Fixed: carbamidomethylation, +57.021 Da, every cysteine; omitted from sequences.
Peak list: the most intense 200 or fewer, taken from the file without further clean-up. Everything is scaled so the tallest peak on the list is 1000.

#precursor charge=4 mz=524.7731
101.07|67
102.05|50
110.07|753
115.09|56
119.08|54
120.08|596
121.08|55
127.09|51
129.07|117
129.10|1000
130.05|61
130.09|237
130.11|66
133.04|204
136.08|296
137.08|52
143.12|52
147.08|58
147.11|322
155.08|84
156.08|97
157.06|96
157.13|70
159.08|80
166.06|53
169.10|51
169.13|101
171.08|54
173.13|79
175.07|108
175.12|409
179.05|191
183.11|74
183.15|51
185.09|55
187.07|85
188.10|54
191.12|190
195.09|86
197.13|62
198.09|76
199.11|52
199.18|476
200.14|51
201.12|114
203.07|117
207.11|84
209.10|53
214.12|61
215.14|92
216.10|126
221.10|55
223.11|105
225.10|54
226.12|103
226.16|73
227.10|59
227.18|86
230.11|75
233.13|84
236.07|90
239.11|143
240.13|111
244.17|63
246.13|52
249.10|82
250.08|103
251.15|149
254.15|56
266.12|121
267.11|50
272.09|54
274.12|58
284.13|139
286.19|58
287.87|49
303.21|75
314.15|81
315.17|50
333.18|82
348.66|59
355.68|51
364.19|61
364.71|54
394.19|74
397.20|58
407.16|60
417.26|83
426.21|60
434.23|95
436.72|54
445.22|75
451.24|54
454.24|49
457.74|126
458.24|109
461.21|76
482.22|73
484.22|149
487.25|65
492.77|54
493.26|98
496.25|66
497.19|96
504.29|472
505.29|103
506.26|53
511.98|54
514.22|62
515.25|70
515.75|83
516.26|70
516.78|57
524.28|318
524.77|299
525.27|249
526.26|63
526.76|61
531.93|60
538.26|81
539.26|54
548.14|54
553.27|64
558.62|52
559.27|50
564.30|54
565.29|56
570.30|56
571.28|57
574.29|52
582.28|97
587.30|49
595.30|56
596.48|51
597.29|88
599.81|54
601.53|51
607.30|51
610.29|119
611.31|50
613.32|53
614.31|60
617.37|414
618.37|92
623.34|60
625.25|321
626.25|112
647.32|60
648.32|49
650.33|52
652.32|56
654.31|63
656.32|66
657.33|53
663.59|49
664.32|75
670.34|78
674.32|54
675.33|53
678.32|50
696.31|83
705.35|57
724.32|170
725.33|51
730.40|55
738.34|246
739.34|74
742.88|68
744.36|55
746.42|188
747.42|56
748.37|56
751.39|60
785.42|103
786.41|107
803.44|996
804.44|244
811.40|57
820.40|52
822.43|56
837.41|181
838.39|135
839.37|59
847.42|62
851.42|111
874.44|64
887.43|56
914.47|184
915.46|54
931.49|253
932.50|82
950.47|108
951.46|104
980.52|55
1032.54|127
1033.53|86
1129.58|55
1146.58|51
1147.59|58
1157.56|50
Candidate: ILCAHGAQVNTQGEISNKR
ID confidence: 99%
Chemical formula: C86H146N30O29S | Precursor error: +1.9 ppm | Intensity explained: 34% | Cleavages seen: 14 of 18 | Observed mass: 2095.063 Da | Order taken from the database: C3-H5, A7-Q8
Fragment annotation:
y7: 803.44
imm H: 110.07
a2: 199.18
y4: 504.29
y5: 617.37
y1: 175.12
precursor++++: 524.77
y8: 931.49
y7 13C: 804.44
imm C(cam): 133.04
y6: 746.42
y8-NH3: 914.47
y9: 1032.54
y8-NH3++: 457.74
int. AHG: 266.12
b8: 851.42
y8-NH3++ 13C: 458.24
y7-NH3: 786.41
y7-H2O: 785.42
y4 13C: 505.29
y5 13C: 618.37
b2: 227.18
y3: 417.26
y8 13C: 932.50
y2: 303.21
int. LCAH: 482.22
y14-NH3++: 742.88
imm Q: 101.07
y4-NH3: 487.25
b12++: 647.32
b8++: 426.21
y14++: 751.39
y10 13C: 1147.59
y2-NH3: 286.19
y15-NH3++: 811.40
y9++: 516.78
b7-H2O: 705.35
b6: 652.32
y10-NH3++: 565.29
b5: 595.30
y6 13C: 747.42
y10-NH3: 1129.58
y6-H2O++: 364.71
b11-H2O++: 574.29
y10: 1146.58
int. VNT: 315.17
imm E: 102.05

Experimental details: Sample details: run type: standard. Peptide fragmentation: HCD. The peptides are synthetic standards.